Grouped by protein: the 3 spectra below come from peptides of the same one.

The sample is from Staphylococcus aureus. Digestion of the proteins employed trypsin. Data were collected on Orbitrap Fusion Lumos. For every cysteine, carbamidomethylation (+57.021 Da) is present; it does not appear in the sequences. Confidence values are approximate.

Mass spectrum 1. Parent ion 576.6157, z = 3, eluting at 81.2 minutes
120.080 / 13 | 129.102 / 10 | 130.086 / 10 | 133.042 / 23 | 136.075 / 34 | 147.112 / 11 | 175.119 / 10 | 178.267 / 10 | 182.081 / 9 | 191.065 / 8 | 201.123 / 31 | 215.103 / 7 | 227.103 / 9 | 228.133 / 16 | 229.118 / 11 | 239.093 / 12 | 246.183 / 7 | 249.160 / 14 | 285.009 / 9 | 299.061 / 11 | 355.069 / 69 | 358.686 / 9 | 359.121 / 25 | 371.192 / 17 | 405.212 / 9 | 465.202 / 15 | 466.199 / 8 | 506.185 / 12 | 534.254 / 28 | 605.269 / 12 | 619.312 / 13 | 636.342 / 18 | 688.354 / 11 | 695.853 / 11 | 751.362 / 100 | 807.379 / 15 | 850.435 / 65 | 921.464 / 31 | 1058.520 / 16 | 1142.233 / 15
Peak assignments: 147.112 = y1+ +K, 246.183 = y2+ +V, 636.342 = y5+ +QDF, 751.362 = y6+ +D, 850.435 = y7+ +V, 921.464 = y8+ +A, 405.212 = b3+ +YLQ, 534.254 = b4+ +E, 807.379 = b6+ +IC, 129.102 = y1-H2O+, 130.086 = y1-NH3+, 619.312 = y5-NH3+, 249.160 = a2+, 215.103 = VD internal, 359.121 = DQD internal, 371.192 = LQE internal, 506.185 = DQDF internal, 120.080 = imm F, 133.042 = imm C(cam), 136.075 = imm Y
Best candidate: YLQEICAVDQDFVK - near certain

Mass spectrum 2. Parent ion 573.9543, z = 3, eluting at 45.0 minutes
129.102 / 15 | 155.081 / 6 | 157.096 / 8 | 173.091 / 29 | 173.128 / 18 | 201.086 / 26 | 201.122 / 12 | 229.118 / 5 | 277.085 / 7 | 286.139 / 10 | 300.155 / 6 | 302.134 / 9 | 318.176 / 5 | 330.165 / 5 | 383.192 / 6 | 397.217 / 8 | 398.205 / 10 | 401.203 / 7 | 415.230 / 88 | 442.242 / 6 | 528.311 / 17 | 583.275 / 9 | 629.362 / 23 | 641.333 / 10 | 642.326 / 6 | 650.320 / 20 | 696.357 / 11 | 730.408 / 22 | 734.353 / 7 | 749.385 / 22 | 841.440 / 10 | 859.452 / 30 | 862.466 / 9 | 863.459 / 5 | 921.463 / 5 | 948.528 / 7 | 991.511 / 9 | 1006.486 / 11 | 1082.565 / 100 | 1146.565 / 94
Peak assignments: 318.176 = y3+ +NGK, 415.230 = y4+ +P, 528.311 = y5+ +L, 629.362 = y6+ +T, 730.408 = y7+ +T, 859.452 = y8+ +E, 1006.486 = y9+ +M[Oxidation], 201.086 = b2+ +AE, 302.134 = b3+ +T, 401.203 = b4+ +V, 129.102 = y1-H2O+, 397.217 = y4-H2O+, 398.205 = y4-NH3+, 841.440 = y8-H2O+, 383.192 = b4-H2O+, 583.275 = b6-H2O+, 696.357 = b7-H2O+, 173.091 = a2+, 173.128 = TV-CO internal, 201.122 = TV internal, 229.118 = VE internal, 277.085 = M[Oxidation]E internal, 300.155 = VEA internal, 330.165 = ETV internal
Best candidate: AETVEALM[Oxidation]ETTLPNGK - near certain

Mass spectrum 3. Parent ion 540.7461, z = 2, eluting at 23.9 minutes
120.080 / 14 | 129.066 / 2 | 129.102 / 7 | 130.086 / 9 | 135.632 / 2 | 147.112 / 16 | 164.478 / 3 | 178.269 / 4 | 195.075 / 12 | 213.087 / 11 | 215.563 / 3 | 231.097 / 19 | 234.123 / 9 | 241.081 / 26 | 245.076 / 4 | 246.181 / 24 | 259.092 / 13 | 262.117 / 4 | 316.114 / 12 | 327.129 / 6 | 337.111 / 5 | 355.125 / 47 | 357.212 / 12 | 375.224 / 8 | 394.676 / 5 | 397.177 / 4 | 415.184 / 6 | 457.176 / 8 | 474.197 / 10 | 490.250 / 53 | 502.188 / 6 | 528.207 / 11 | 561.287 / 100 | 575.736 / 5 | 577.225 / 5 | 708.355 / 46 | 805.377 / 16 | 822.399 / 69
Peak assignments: 147.112 = y1+ +K, 246.181 = y2+ +V, 375.224 = y3+ +E, 490.250 = y4+ +D, 561.287 = y5+ +A, 708.355 = y6+ +F, 822.399 = y7+ +N, 259.092 = b2+ +EE, 129.102 = y1-H2O+, 130.086 = y1-NH3+, 357.212 = y3-H2O+, 805.377 = y7-NH3+, 241.081 = b2-H2O+, 355.125 = b3-H2O+, 502.188 = b4-H2O+, 231.097 = a2+, 234.123 = NF-CO internal, 245.076 = DE internal, 262.117 = NF internal, 316.114 = ADE internal, 415.184 = ADEV internal, 120.080 = imm F
Best candidate: EENFADEVK - near certain

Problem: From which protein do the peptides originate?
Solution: Elongation factor Ts (tsf, P64054).

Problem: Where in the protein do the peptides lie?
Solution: AETVEALMETTLPNGK (105-120), YLQEICAVDQDFVK (235-248), EENFADEVK (281-289).

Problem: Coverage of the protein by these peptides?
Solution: Covered residues: 39/293 (13%).